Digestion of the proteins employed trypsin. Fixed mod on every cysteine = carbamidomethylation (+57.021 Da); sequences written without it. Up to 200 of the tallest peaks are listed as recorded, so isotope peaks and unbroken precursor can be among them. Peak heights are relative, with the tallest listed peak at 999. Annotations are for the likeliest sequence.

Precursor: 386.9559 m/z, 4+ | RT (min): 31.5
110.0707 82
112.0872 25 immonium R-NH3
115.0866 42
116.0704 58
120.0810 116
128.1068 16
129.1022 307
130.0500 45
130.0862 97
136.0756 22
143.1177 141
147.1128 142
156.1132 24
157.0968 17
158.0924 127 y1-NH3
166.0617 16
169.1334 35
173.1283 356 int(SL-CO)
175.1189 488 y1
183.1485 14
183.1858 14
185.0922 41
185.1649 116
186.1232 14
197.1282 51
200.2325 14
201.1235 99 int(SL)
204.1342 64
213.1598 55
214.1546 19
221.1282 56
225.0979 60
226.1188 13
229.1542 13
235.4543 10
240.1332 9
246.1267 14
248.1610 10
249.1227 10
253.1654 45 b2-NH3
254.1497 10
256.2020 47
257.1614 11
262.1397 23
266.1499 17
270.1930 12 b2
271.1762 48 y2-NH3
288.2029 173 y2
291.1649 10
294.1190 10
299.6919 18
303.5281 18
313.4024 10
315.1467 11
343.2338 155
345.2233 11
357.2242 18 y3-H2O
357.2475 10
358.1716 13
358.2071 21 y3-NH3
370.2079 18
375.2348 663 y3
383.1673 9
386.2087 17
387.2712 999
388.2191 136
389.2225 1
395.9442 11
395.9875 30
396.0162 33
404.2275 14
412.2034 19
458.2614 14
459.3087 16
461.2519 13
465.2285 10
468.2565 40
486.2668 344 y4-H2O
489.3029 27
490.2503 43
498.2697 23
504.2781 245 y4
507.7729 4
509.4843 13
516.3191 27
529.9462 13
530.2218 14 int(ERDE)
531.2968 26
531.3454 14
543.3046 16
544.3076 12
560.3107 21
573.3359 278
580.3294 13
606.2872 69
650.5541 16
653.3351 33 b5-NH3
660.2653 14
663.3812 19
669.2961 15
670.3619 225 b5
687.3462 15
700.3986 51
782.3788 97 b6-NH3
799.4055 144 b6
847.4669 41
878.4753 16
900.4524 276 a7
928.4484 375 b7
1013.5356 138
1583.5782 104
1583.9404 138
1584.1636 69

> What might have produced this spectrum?
LRERDEELESLR - secure